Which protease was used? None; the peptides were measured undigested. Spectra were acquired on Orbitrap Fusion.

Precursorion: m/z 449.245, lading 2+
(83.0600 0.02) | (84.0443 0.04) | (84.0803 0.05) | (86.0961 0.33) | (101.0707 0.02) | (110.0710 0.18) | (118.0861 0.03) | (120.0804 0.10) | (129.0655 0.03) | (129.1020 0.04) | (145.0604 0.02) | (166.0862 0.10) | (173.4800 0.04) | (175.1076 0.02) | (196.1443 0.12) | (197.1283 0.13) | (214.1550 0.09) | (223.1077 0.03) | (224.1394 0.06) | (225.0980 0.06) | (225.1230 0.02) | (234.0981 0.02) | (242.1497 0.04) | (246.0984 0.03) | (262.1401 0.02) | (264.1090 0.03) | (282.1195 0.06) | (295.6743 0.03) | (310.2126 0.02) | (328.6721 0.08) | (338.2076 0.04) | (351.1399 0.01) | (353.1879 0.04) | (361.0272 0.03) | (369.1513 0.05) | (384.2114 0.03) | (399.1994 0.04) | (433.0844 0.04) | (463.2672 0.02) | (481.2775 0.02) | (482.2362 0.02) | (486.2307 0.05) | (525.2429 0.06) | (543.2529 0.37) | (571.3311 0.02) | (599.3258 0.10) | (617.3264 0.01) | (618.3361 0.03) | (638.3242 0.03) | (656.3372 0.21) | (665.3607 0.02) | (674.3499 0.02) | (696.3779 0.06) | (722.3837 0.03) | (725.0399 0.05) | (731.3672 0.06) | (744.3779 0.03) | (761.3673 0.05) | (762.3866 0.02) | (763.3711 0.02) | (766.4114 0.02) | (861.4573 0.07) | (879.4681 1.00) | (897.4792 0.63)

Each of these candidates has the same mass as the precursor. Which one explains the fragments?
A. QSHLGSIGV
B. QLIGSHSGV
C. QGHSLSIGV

QLIGSHSGV, labeled B.

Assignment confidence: 0.99
Fragment annotation:
84.0443,immonium Q-NH3
86.0961,immonium L/I
101.0707,a1
110.0710,immonium H
118.0861,y1
175.1076,y2
214.1550,a2
224.1394,b2-H2O
225.1230,b2-NH3
242.1497,b2
262.1401,y3
264.1090,internal GSH-H2O
282.1195,internal GSH
328.6721,y7++
338.2076,b3-NH3
353.1879,b7-H2O++
369.1513,internal GSHS
399.1994,y4
481.2775,b5-H2O
486.2307,y5
525.2429,y6-H2O
543.2529,y6
618.3361,b6-H2O
638.3242,y7-H2O
656.3372,y7
762.3866,b8-H2O
763.3711,b8-NH3
897.4792,precursor